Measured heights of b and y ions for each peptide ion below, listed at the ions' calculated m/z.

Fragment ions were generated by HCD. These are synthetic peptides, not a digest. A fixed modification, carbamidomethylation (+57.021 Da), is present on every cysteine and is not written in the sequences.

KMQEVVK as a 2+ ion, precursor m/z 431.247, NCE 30
(147.113 m/z, 91) y_1
(246.181 m/z, 28) y_2
(260.143 m/z, 4) b_2
(345.250 m/z, 11) y_3
(388.201 m/z, 6) b_3
(474.292 m/z, 9) y_4
(517.244 m/z, 17) b_4
(602.351 m/z, 36) y_5
(616.312 m/z, 36) b_5
(715.381 m/z, 19) b_6
(733.391 m/z, 100) y_6

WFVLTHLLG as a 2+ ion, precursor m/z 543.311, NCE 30
(189.123 m/z, 28) y_2
(327.203 m/z, 19) y_6(2+)
(334.155 m/z, 89) b_2
(392.711 m/z, 17) b_6(2+)
(433.223 m/z, 15) b_3
(439.266 m/z, 29) y_4
(449.253 m/z, 22) b_7(2+)
(540.314 m/z, 26) y_5
(653.398 m/z, 41) y_6
(752.466 m/z, 100) y_7
(784.414 m/z, 12) b_6
(899.535 m/z, 50) y_8

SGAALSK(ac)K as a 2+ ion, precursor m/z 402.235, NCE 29
(145.061 m/z, 89) b_2
(147.113 m/z, 19) y_1
(216.098 m/z, 83) b_3
(259.171 m/z, 4) y_4(2+)
(287.135 m/z, 20) b_4
(294.689 m/z, 4) y_5(2+)
(317.218 m/z, 36) y_2
(400.219 m/z, 5) b_5
(404.250 m/z, 96) y_3
(517.334 m/z, 93) y_4
(588.372 m/z, 100) y_5
(659.409 m/z, 38) y_6
(716.430 m/z, 21) y_7

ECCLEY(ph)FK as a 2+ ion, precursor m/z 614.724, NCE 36
(147.113 m/z, 50) y_1
(290.081 m/z, 16) b_2
(294.181 m/z, 51) y_2
(450.111 m/z, 3) b_3
(470.188 m/z, 3) y_6(2+)
(537.211 m/z, 100) y_3
(563.195 m/z, 2) b_4
(666.253 m/z, 82) y_4
(779.338 m/z, 68) y_5
(939.368 m/z, 30) y_6

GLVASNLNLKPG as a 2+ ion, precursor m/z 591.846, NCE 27
(171.113 m/z, 35) b_2
(173.092 m/z, 100) y_2
(270.181 m/z, 47) b_3
(301.187 m/z, 35) y_3
(341.218 m/z, 14) b_4
(414.271 m/z, 6) y_4
(421.740 m/z, 2) y_8(2+)
(428.250 m/z, 4) b_5
(457.259 m/z, 3) y_9(2+)
(506.793 m/z, 11) y_10(2+)
(528.314 m/z, 13) y_5
(542.293 m/z, 12) b_6
(641.398 m/z, 8) y_6
(655.377 m/z, 6) b_7
(755.441 m/z, 12) y_7
(769.420 m/z, 4) b_8
(842.473 m/z, 39) y_8
(882.504 m/z, 18) b_9
(913.510 m/z, 53) y_9
(1010.599 m/z, 5) b_10
(1012.579 m/z, 12) y_10

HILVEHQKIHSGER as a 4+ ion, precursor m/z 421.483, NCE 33
(175.119 m/z, 29) y_1
(224.611 m/z, 5) y_4(2+)
(251.150 m/z, 56) b_2
(293.141 m/z, 24) y_5(2+)
(304.162 m/z, 3) y_2
(349.683 m/z, 4) y_6(2+)
(361.183 m/z, 27) y_3
(364.234 m/z, 26) b_3
(364.528 m/z, 23) y_9(3+)
(407.543 m/z, 4) y_10(3+)
(412.572 m/z, 11) b_10(3+)
(413.730 m/z, 9) y_7(2+)
(429.235 m/z, 6) b_7(2+)
(440.565 m/z, 11) y_11(3+)
(448.215 m/z, 100) y_4
(460.590 m/z, 2) b_12(3+)
(463.303 m/z, 24) b_4
(477.759 m/z, 9) y_8(2+)
(478.260 m/z, 17) y_12(3+)
(493.283 m/z, 9) b_8(2+)
(515.955 m/z, 3) y_13(3+)
(546.289 m/z, 27) y_9(2+)
(549.825 m/z, 3) b_9(2+)
(585.274 m/z, 43) y_5
(592.345 m/z, 27) b_5
(610.810 m/z, 14) y_10(2+)
(660.344 m/z, 16) y_11(2+)
(698.358 m/z, 24) y_6
(716.886 m/z, 6) y_12(2+)
(729.404 m/z, 2) b_6
(826.453 m/z, 20) y_7
(954.512 m/z, 10) y_8

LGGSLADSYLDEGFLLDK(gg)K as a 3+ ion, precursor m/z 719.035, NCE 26
(147.113 m/z, 9) y_1
(171.113 m/z, 25) b_2
(228.134 m/z, 9) b_3
(315.166 m/z, 17) b_4
(365.727 m/z, 10) y_5(2+)
(389.251 m/z, 53) y_2
(428.250 m/z, 9) b_5
(439.261 m/z, 6) y_6(2+)
(467.771 m/z, 7) y_7(2+)
(499.287 m/z, 10) b_6
(504.278 m/z, 58) y_3
(589.806 m/z, 7) y_9(2+)
(614.314 m/z, 11) b_7
(617.362 m/z, 100) y_4
(646.348 m/z, 9) y_10(2+)
(701.346 m/z, 12) b_8
(730.446 m/z, 74) y_5
(771.396 m/z, 14) y_12(2+)
(828.909 m/z, 14) y_13(2+)
(864.410 m/z, 54) b_9
(877.514 m/z, 24) y_6
(920.970 m/z, 16) y_15(2+)
(934.536 m/z, 52) y_7
(964.486 m/z, 22) y_16(2+)
(977.494 m/z, 11) b_10
(992.997 m/z, 29) y_17(2+)
(1021.507 m/z, 55) y_18(2+)
(1063.578 m/z, 17) y_8
(1092.521 m/z, 19) b_11
(1178.605 m/z, 34) y_9
(1221.563 m/z, 5) b_12
(1278.585 m/z, 27) b_13
(1291.689 m/z, 12) y_10
(1425.653 m/z, 12) b_14

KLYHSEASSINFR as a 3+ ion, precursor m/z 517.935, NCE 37
(175.119 m/z, 60) y_1
(271.658 m/z, 16) b_4(2+)
(315.174 m/z, 15) b_5(2+)
(322.187 m/z, 20) y_2
(379.695 m/z, 15) b_6(2+)
(405.250 m/z, 6) b_3
(415.214 m/z, 8) b_7(2+)
(436.230 m/z, 97) y_3
(458.730 m/z, 3) b_8(2+)
(462.233 m/z, 3) y_8(2+)
(502.246 m/z, 3) b_9(2+)
(542.309 m/z, 21) b_4
(549.314 m/z, 45) y_4
(574.278 m/z, 20) y_10(2+)
(629.341 m/z, 5) b_5
(636.346 m/z, 76) y_5
(655.810 m/z, 5) y_11(2+)
(712.352 m/z, 3) y_12(2+)
(723.378 m/z, 100) y_6
(758.383 m/z, 7) b_6
(794.416 m/z, 80) y_7
(829.420 m/z, 5) b_7
(923.458 m/z, 29) y_8
(1003.484 m/z, 4) b_9
(1010.490 m/z, 51) y_9
(1147.549 m/z, 3) y_10

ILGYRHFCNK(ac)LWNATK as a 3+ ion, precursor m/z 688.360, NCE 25
(147.113 m/z, 8) y_1
(227.175 m/z, 8) b_2
(284.197 m/z, 2) b_3
(524.263 m/z, 2) b_8(2+)
(619.320 m/z, 5) y_5
(662.329 m/z, 6) y_10(2+)
(666.338 m/z, 12) b_10(2+)
(722.880 m/z, 10) b_11(2+)
(732.404 m/z, 8) y_6
(740.420 m/z, 3) b_6
(815.919 m/z, 3) b_12(2+)
(872.941 m/z, 6) b_13(2+)
(908.459 m/z, 10) b_14(2+)
(918.952 m/z, 100) y_14(2+)
(975.494 m/z, 26) y_15(2+)
(1016.552 m/z, 3) y_8

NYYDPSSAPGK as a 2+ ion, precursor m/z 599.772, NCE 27
(147.113 m/z, 1) y_1
(204.134 m/z, 2) y_2
(278.114 m/z, 44) b_2
(301.187 m/z, 39) y_3
(322.174 m/z, 6) y_7(2+)
(372.224 m/z, 5) y_4
(441.177 m/z, 21) b_3
(459.256 m/z, 3) y_5
(542.751 m/z, 4) y_10(2+)
(546.288 m/z, 3) y_6
(556.204 m/z, 7) b_4
(643.341 m/z, 75) y_7
(758.368 m/z, 45) y_8
(898.358 m/z, 4) b_8
(921.431 m/z, 100) y_9
(1084.495 m/z, 2) y_10

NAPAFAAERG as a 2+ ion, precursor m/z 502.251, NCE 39
(186.087 m/z, 17) b_2
(232.140 m/z, 15) y_2
(283.140 m/z, 10) b_3
(361.183 m/z, 7) y_3
(409.711 m/z, 13) y_8(2+)
(432.220 m/z, 25) y_4
(503.257 m/z, 49) y_5
(650.326 m/z, 100) y_6
(721.363 m/z, 88) y_7
(818.416 m/z, 76) y_8

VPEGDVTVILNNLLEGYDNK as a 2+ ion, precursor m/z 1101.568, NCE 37
(147.113 m/z, 9) y_1
(197.128 m/z, 29) b_2
(261.156 m/z, 55) y_2
(326.171 m/z, 14) b_3
(376.183 m/z, 27) y_3
(498.219 m/z, 100) b_5
(539.246 m/z, 17) y_4
(596.267 m/z, 69) y_5
(597.288 m/z, 29) b_6
(698.336 m/z, 29) b_7
(725.310 m/z, 38) y_6
(797.404 m/z, 12) b_8
(838.394 m/z, 28) y_7
(910.488 m/z, 7) b_9
(951.478 m/z, 10) y_8
(1023.572 m/z, 3) b_10
(1065.521 m/z, 9) y_9
(1137.615 m/z, 1) b_11
(1179.564 m/z, 12) y_10
(1251.658 m/z, 1) b_12
(1292.648 m/z, 13) y_11
(1405.732 m/z, 11) y_12
(1504.801 m/z, 4) y_13
(1605.848 m/z, 5) y_14
(1606.869 m/z, 5) b_15